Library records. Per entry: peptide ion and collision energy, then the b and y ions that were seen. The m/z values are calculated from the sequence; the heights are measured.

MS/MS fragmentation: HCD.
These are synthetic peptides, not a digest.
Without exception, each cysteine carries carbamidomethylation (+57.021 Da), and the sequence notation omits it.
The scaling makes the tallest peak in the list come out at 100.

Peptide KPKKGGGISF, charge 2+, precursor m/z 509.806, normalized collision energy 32
166.086 <58.0> y1
226.155 <22.2> b2
253.118 <95.1> y2
354.250 <11.1> b3
383.750 <23.5> b8++
427.266 <56.8> b9++
445.758 <23.5> y9++
482.345 <6.2> b4
653.409 <12.3> b7
665.362 <14.8> y7
766.493 <69.1> b8
793.457 <24.7> y8
853.525 <21.0> b9
890.509 <100.0> y9

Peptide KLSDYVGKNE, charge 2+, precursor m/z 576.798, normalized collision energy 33
242.186 <13.6> b2
329.218 <3.4> b3
390.198 <13.6> y3
444.245 <6.8> b4
447.220 <62.7> y4
546.288 <28.8> y5
607.309 <8.5> b5
706.377 <5.1> b6
709.352 <28.8> y6
763.398 <3.4> b7
824.378 <15.3> y7
911.411 <100.0> y8
1024.495 <45.8> y9

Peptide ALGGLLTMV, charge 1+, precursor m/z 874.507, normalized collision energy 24
249.127 <8.0> y2
299.171 <13.0> b4
350.174 <7.0> y3
412.255 <77.0> b5
463.258 <21.0> y4
525.340 <100.0> b6
576.343 <4.0> y5
626.387 <87.0> b7
633.364 <3.0> y6
690.385 <16.0> y7
757.428 <85.0> b8
803.470 <1.0> y8

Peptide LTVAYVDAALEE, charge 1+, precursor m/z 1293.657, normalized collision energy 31
215.139 <30.1> b2
314.207 <36.1> b3
385.245 <100.0> b4
548.308 <41.0> b5
647.376 <34.9> b6
762.403 <32.5> b7
833.440 <51.8> b8
904.477 <34.9> b9

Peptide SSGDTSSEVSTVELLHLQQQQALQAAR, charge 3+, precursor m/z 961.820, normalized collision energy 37
175.071 <45.0> b2
175.119 <31.0> y1
232.093 <8.0> b3
246.156 <12.0> y2
317.193 <23.0> y3
347.120 <32.0> b4
443.249 <6.0> y8++
445.252 <25.0> y4
448.167 <19.0> b5
507.278 <5.0> y9++
535.199 <5.0> b6
558.336 <19.0> y5
622.231 <2.0> b7
629.373 <31.0> y6
696.379 <44.0> y12++
751.274 <3.0> b8
752.921 <12.0> y13++
757.432 <29.0> y7
809.463 <6.0> y14++
873.984 <11.0> y15++
885.490 <34.0> y8
923.518 <10.0> y16++
974.042 <5.0> y17++
1013.549 <47.0> y9
1017.558 <25.0> y18++
1067.092 <9.0> y19++
1141.607 <100.0> y10
1175.130 <9.0> y21++
1218.646 <9.0> y22++
1220.104 <2.0> b23++
1254.691 <99.0> y11
1391.750 <98.0> y12
1504.834 <37.0> y13
1617.918 <14.0> y14
1746.961 <14.0> y15
1846.029 <3.0> y16

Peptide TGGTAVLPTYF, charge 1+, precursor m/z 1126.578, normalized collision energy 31
216.098 <11.0> b3
317.146 <11.0> b4
329.150 <44.0> y2
388.183 <56.0> b5
487.251 <64.0> b6
527.250 <100.0> y4
600.335 <25.0> b7
640.334 <30.0> y5

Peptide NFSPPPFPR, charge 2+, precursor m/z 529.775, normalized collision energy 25
262.119 <74.0> b2
272.172 <2.0> y2
307.176 <9.0> y5++
349.151 <24.0> b3
355.703 <84.0> y6++
399.219 <13.0> y7++
516.293 <7.0> y4
613.346 <21.0> y5
710.398 <100.0> y6
797.430 <71.0> y7

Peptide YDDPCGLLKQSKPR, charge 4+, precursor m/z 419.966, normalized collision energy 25
272.172 <5.0> y2
279.098 <6.0> b2
308.182 <1.0> y5++
342.885 <1.0> y9+++
372.230 <4.0> y6++
394.124 <4.0> b3
396.229 <3.0> y10+++
428.580 <100.0> y11+++
428.772 <9.0> y7++
466.922 <26.0> y12+++
485.314 <3.0> y8++
487.299 <5.0> y4
505.265 <17.0> y13+++
513.825 <22.0> y9++
593.840 <13.0> y10++
615.357 <5.0> y5
642.366 <28.0> y11++
708.229 <2.0> b6

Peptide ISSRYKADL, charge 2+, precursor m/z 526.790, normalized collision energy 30
132.102 <24.0> y1
201.123 <16.0> b2
247.129 <22.0> y2
368.211 <4.0> b6++
403.730 <23.0> b7++
426.732 <3.0> y7++
461.243 <79.0> b8++
470.248 <100.0> y8++
735.415 <21.0> b6
806.452 <16.0> b7
852.457 <16.0> y7
921.479 <11.0> b8
939.489 <35.0> y8

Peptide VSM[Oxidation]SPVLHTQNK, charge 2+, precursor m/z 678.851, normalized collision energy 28
147.113 <9.1> y1
187.108 <6.1> b2
261.156 <18.2> y2
334.143 <12.1> b3
421.175 <15.1> b4
468.767 <18.2> y8++
490.262 <27.3> y4
512.283 <9.1> y9++
585.800 <39.4> y10++
617.296 <6.1> b6
627.321 <36.4> y5
629.316 <81.8> y11++
730.380 <3.0> b7
740.405 <33.3> y6
839.473 <12.1> y7
867.439 <9.1> b8
936.526 <100.0> y8
968.487 <3.0> b9
1023.558 <63.6> y9
1096.546 <3.0> b10
1170.594 <9.1> y10
1257.626 <3.0> y11